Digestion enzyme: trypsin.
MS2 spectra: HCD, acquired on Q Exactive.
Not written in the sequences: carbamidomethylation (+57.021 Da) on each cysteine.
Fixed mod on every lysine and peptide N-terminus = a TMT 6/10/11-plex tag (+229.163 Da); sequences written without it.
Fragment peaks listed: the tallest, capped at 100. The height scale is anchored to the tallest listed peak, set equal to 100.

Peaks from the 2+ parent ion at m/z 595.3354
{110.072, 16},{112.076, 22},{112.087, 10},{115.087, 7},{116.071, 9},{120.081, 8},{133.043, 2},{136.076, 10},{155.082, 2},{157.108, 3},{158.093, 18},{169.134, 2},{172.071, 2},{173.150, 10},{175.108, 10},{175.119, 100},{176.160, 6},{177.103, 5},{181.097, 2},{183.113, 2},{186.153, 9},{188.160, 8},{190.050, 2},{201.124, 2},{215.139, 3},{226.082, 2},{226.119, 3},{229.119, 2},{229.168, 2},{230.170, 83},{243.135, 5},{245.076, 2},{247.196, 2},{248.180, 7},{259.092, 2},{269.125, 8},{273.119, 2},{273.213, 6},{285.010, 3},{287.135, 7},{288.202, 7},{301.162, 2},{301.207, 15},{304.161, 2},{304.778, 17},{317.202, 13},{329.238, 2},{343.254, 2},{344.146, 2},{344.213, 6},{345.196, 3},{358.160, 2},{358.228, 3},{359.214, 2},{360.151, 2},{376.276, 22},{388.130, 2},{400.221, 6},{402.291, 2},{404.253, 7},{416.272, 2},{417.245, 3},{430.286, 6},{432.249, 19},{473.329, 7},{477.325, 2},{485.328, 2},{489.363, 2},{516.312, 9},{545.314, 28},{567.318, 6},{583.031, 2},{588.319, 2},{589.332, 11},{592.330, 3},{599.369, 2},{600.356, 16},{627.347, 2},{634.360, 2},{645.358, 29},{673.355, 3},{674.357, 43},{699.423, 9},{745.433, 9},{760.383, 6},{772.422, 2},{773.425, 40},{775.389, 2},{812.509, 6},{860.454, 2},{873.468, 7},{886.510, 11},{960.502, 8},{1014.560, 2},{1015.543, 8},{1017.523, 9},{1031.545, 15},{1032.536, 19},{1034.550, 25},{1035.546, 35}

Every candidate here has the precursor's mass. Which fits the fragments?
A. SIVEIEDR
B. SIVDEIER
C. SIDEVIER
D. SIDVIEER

Chosen: C (SIDEVIER).

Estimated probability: 99%
Ions assigned: 175.12 y1; 230.17 whole tag; 674.36 b4; 773.43 b5; 645.36 y5; 545.31 b3; 158.09 y1-NH3; 317.20 b1; 886.51 b6; 112.09 Imm-R-NH3; 516.31 y4; 745.43 a5; 1015.54 b7; 287.14 y2-NH3; 873.47 y7; 760.38 y6; 430.29 b2; 400.22 y3-NH3; 417.25 y3; 157.11 y1-H2O; 627.35 y5-H2O; 304.16 y2; 344.15 internal DEV; 402.29 a2; 358.16 internal IDE